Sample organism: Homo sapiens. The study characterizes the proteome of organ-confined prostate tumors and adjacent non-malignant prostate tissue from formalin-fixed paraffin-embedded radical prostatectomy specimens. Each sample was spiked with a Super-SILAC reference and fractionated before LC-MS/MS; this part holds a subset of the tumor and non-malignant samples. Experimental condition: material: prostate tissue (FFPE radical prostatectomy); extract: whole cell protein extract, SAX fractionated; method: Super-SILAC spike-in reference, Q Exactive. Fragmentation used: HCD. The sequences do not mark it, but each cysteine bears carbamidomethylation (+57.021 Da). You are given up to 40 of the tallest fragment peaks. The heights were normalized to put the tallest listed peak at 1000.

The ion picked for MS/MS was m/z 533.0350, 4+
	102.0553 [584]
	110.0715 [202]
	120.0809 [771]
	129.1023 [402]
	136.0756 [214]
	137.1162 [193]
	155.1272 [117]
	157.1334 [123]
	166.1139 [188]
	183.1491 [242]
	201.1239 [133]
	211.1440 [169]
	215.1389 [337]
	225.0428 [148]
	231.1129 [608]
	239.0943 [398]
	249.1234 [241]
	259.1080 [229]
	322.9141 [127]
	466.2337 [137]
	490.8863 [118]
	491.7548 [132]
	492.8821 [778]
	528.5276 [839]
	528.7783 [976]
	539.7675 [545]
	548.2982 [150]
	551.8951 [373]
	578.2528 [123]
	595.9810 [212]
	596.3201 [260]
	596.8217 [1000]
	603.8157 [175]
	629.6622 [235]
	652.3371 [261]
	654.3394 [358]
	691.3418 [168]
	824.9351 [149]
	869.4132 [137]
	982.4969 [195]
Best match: ELTHDIITKFLENEDRR (confidence 99%)
Mods: none
Molecular formula: C92H149N27O31
Calculated mass: 2128.0913 Da
Error: +9.2 ppm
Source protein: Alpha-1-antitrypsin (SERPINA1, P01009)
Protein positions: 290-306
Organism: Homo sapiens
Fragment matches: {"102.0553": "a1", "110.0715": "immonium H", "120.0809": "immonium F", "166.1139": "y2^2", "215.1389": "a2", "466.2337": "y7^2", "528.5276": "precursor-H2O^4", "528.7783": "precursor-NH3^4", "539.7675": "y8^2", "578.2528": "b5-H2O", "595.9810": "y14^3", "596.3201": "y14^3 M+1", "603.8157": "y9^2", "629.6622": "y15^3", "652.3371": "b16^3", "654.3394": "y10^2", "691.3418": "b6-H2O", "824.9351": "y13^2"}